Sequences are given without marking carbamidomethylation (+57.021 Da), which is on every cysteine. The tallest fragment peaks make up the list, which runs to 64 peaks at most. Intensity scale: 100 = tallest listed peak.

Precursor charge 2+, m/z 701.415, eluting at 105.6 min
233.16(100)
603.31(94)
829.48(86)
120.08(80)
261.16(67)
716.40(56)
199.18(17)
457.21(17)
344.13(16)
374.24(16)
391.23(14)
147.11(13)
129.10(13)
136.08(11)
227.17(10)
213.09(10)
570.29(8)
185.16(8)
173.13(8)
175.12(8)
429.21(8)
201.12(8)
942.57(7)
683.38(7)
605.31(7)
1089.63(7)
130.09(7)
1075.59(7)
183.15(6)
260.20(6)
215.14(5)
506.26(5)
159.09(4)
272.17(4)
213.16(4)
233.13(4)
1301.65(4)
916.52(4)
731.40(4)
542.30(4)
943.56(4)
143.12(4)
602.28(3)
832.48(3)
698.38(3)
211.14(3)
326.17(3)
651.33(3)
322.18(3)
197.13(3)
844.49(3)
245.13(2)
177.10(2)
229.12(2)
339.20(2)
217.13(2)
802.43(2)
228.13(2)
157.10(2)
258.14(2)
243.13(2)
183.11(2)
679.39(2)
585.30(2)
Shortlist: {"[Carbamyl]-IRFLILPDMLK": 0.99}
Modifications: carbamylation on the N-terminus | Molecular formula: C66H112N16O15S | Monoisotopic mass: 1400.8214 Da | Bonds covered: 10 of 10 | From protein: Small nuclear ribonucleoprotein Sm D3 (SNRPD3, P62318) | Residues: 68-78 | Organism: Homo sapiens
Peak assignments: {"120.08": "imm(F)", "129.10": "a(1)", "130.09": "y(1)-NH3", "147.11": "y(1)", "157.10": "b(1)", "183.15": "internal LP-CO", "199.18": "internal LI-CO", "211.14": "internal LP", "213.09": "internal PD", "217.13": "internal ML-CO", "227.17": "internal LI", "233.16": "internal FL-CO", "245.13": "internal ML", "260.20": "y(2)", "261.16": "internal FL", "326.17": "internal LPD", "344.13": "internal PDM", "374.24": "internal FLI", "391.23": "y(3)", "457.21": "internal LPDM", "506.26": "y(4)", "585.30": "y(5)-H2O", "603.31": "y(5)", "698.38": "y(6)-H2O", "716.40": "y(6)", "829.48": "y(7)", "942.57": "y(8)", "1089.63": "y(9)"}

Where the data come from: The sample derives from Homo sapiens. Enzyme used for proteolysis: trypsin. Fragmented using HCD.